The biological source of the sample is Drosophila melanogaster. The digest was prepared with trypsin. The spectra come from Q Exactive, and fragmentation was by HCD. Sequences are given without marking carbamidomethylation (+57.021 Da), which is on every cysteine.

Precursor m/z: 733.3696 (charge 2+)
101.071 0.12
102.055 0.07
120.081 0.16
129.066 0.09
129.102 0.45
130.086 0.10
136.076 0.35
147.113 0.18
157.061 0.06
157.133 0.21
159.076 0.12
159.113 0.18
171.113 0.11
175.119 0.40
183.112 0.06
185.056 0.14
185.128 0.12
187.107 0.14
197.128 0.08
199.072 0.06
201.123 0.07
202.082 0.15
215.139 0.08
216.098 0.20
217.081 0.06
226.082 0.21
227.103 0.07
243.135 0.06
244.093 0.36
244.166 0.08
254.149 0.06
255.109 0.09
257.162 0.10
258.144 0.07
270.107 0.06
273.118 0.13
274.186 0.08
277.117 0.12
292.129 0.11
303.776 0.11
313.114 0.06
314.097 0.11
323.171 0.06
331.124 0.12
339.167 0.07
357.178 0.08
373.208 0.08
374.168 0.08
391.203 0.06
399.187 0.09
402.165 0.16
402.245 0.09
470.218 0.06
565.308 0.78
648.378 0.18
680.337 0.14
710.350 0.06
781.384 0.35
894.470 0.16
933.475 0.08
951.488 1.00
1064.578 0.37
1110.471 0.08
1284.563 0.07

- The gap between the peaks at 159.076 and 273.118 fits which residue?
  Gap 114.042: asparagine (N), residue mass 114.043.

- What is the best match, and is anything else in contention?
  ASNELGLTDYQVR
How sure: very strong, 99%
Next best: n/a

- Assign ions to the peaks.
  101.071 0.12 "Imm-Q"
102.055 0.07 "Imm-E"
120.081 0.16 "?"
129.066 0.09 "?"
129.102 0.45 "?"
130.086 0.10 "?"
136.076 0.35 "Imm-Y"
147.113 0.18 "?"
157.061 0.06 "?"
157.133 0.21 "?"
159.076 0.12 "b2"
159.113 0.18 "?"
171.113 0.11 "internal LG"
175.119 0.40 "y1"
183.112 0.06 "?"
185.056 0.14 "?"
185.128 0.12 "?"
187.107 0.14 "?"
197.128 0.08 "internal LT-18"
199.072 0.06 "internal TD-18"
201.123 0.07 "?"
202.082 0.15 "internal SN"
215.139 0.08 "internal LT"
216.098 0.20 "internal NE-28"
217.081 0.06 "internal TD"
226.082 0.21 "internal NE-18"
227.103 0.07 "?"
243.135 0.06 "internal EL"
244.093 0.36 "internal NE"
244.166 0.08 "?"
254.149 0.06 "?"
255.109 0.09 "b3-18"
257.162 0.10 "y2-17"
258.144 0.07 "?"
270.107 0.06 "?"
273.118 0.13 "b3"
274.186 0.08 "y2"
277.117 0.12 "?"
292.129 0.11 "internal YQ"
303.776 0.11 "?"
313.114 0.06 "internal SNE-18"
314.097 0.11 "?"
323.171 0.06 "?"
331.124 0.12 "internal SNE"
339.167 0.07 "internal NEL-18"
357.178 0.08 "internal NEL"
373.208 0.08 "?"
374.168 0.08 "a4"
391.203 0.06 "?"
399.187 0.09 "?"
402.165 0.16 "b4"
402.245 0.09 "y3"
470.218 0.06 "?"
565.308 0.78 "y4"
648.378 0.18 "?"
680.337 0.14 "y5"
710.350 0.06 "?"
781.384 0.35 "y6"
894.470 0.16 "y7"
933.475 0.08 "y8-18"
951.488 1.00 "y8"
1064.578 0.37 "y9"
1110.471 0.08 "?"
1284.563 0.07 "?"

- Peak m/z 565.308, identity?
  Ion: y4. m/z: 565.308. Corresponds to the last 4 residues (YQVR), charge 1+.